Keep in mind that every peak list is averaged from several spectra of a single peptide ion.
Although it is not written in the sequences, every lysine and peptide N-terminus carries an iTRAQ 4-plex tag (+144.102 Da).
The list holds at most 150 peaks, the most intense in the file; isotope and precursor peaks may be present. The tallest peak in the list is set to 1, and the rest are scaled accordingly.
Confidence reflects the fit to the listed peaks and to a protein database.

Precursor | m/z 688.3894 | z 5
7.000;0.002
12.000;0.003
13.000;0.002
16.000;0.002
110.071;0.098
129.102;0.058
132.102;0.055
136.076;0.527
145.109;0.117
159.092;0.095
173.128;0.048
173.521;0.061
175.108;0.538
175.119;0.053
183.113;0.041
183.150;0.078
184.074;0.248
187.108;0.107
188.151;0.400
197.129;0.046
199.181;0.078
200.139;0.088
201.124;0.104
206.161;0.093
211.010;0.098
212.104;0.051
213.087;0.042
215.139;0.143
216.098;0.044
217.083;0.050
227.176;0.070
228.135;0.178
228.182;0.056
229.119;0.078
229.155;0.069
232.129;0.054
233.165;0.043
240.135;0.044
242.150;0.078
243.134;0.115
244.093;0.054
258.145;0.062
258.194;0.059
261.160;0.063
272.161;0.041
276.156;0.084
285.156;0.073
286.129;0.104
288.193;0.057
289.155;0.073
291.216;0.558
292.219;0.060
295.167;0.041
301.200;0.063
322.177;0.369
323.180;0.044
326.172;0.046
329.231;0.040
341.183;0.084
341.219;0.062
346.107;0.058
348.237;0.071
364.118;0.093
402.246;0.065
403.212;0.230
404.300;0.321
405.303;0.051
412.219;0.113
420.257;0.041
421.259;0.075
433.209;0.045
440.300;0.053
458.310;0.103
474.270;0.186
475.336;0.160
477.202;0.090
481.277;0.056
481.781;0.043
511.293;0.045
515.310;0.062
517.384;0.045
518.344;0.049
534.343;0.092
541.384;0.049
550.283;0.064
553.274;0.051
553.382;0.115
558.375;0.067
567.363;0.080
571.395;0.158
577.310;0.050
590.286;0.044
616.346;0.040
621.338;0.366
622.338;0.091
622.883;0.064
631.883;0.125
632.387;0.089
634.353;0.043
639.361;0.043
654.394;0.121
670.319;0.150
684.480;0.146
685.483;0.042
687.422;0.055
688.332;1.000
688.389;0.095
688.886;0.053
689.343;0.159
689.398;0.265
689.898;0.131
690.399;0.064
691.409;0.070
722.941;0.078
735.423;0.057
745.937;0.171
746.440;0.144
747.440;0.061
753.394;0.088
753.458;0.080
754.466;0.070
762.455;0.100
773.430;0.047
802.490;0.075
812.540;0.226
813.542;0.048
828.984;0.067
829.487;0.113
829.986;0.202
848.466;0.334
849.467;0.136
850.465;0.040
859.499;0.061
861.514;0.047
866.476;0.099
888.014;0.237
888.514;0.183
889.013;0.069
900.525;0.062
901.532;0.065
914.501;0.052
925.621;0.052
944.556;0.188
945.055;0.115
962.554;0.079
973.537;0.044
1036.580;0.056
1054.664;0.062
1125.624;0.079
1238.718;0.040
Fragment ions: tag ion = 145.109; internal-VAS-H2O = 240.135; internal-VAS = 258.145; internal-LGN = 285.156; y1 = 291.216; y1 13C = 292.219; internal-LNL = 341.219; internal-DTM[Oxidation]-H2O = 346.107; internal-DTM[Oxidation] = 364.118; y2 = 404.300; y2 13C = 405.303; y3-NH3 = 458.310; b3 = 474.270; y3 = 475.336; internal-IDTM[Oxidation] = 477.202; y8++ = 567.363; internal-DEKV = 616.346; b4 = 621.338; b4 13C = 622.338; y9-H2O++ = 622.883; y9++ = 631.883; y9++ 13C = 632.387; y26^5 = 639.361; p^5 = 688.389; y5 = 691.409; y11++ = 745.937; y11++ 13C = 746.440; y6 = 762.455; b6 = 848.466; b6 13C = 849.467; b6 13C2 = 850.465; y13++ = 859.499; y7 = 861.514; y14++ = 888.014; y14++ 13C = 888.514; y14++ 13C2 = 889.013; y15++ = 944.556; y15++ 13C = 945.055
Call: TVEFLNLIDTM[Oxidation]ILGNLLDEKVASEALK
Probability: 0.99
Calculated monoisotopic mass: 3436.9104 Da
Cleavages seen: 16 of 26

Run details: Organism: Plasmodium falciparum. For these spectra the fragmentation method was HCD.